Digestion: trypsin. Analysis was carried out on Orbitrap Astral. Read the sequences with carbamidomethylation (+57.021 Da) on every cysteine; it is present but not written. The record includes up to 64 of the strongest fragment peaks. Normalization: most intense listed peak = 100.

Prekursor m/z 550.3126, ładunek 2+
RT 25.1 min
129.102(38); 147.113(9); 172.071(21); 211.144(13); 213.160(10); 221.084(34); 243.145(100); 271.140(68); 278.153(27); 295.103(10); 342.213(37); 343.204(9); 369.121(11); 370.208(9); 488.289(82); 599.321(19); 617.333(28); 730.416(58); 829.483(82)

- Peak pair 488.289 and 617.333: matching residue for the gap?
  It works out to 129.044, which fits glutamate (E) (residue mass 129.043).

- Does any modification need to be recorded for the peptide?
  No.

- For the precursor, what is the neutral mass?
  The expression (m/z − 1.00728) × 2 evaluates to 1098.611 Da.

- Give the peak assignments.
  y1-H2O	129.102
y1	147.113
b3	172.071
internal PI	211.144
internal VL	213.160
a4	243.145
b4	271.140
y2	278.153
a5	342.213
b5	370.208
y4	488.289
y5-H2O	599.321
y5	617.333
y6	730.416
y7	829.483

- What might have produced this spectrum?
  GGGVVLEPIMK (very strong)

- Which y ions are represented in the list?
  y1, y2, y4, y5, y6 and y7.